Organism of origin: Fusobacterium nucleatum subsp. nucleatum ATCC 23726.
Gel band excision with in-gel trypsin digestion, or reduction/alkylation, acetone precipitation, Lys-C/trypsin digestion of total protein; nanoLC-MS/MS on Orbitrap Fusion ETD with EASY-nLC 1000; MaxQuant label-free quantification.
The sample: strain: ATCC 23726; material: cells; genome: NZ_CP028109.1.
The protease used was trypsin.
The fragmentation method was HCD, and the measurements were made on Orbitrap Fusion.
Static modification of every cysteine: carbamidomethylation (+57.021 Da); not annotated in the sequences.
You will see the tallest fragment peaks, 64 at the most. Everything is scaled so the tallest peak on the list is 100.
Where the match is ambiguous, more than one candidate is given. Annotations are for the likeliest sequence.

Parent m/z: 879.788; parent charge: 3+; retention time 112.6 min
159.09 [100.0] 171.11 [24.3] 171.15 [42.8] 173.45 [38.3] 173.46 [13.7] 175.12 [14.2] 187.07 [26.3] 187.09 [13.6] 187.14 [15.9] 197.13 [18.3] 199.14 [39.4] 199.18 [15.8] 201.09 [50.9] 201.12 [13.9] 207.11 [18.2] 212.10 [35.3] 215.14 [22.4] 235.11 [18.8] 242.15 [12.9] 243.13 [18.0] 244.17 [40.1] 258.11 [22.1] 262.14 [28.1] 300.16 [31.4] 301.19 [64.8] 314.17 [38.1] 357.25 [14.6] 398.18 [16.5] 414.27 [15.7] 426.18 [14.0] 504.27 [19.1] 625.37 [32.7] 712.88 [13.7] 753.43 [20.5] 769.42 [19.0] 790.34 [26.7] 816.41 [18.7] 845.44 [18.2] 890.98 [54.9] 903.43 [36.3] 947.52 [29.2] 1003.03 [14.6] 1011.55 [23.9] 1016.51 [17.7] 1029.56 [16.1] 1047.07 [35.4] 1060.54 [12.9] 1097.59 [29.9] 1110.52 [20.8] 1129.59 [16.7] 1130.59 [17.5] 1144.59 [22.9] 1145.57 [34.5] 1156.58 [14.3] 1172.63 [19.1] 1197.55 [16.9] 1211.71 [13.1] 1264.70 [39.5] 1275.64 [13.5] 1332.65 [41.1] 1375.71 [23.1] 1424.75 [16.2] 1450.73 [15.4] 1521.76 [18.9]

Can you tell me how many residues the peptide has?
25 residues.

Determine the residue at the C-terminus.
Lysine, written K.

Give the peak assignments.
244.17 → y2 +PK
301.19 → y3 +G
414.27 → y4 +I
625.37 → y6 +PN
753.43 → y8 +GA
1424.75 → y14
712.88 → y14(2+)
769.42 → y15(2+) +I
890.98 → y17(2+) +GW
947.52 → y18(2+) +L
1011.55 → y19(2+) +Q
1047.07 → y20(2+) +A
1097.59 → y21(2+) +T
187.07 → b2 +EG
258.11 → b3 +A
1003.03 → y19-NH3(2+)
426.18 → b4-H2O
159.09 → immonium W

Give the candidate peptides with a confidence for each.
EGAWTAQLGWIATVREDGAPNIGPK
Posterior probability: 99%

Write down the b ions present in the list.
b2 and b3.

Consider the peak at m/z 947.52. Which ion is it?
m/z 947.52, ion y18(2+), the last 18 residues (LGWIATVREDGAPNIGPK), charge 2+.

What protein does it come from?
Pyridoxamine 5'-phosphate oxidase family protein (pdxH2, D5RCF9), residues 18 to 42.